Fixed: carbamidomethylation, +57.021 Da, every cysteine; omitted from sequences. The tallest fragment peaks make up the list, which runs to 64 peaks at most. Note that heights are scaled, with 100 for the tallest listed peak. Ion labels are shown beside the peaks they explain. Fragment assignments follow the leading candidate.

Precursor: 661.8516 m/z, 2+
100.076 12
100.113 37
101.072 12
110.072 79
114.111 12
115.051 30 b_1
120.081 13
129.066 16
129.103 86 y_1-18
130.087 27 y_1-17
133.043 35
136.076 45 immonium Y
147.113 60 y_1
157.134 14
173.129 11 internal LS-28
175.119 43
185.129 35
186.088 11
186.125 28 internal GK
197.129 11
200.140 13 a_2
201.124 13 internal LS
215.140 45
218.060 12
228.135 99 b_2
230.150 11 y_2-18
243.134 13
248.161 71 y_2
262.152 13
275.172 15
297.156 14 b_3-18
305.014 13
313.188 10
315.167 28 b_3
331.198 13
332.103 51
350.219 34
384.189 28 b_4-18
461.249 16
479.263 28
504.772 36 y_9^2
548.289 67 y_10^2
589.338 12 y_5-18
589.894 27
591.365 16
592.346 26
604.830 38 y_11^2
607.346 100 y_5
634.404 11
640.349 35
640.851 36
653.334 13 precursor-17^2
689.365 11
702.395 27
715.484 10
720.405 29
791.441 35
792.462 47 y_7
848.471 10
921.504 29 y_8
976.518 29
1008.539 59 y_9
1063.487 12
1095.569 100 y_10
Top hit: [+43.0058]-ALSSEGKPYVTK
Estimated confidence: 99%
Runners-up: none in contention
Mods: carbamylation on the N-terminus | Explained intensity: 54% | Bond coverage: 8 of 11 | Taxon: Homo sapiens | Residues whose order the peaks leave open: G6-K7, P8-V10

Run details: The specimen is from Homo sapiens. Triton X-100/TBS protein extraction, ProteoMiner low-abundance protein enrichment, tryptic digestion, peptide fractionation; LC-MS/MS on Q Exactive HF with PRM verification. Sample conditions: material: kidney tissue; method: LC-MS/MS, Q Exactive HF. Cleavage enzyme: trypsin. The experiment used HCD for fragmentation.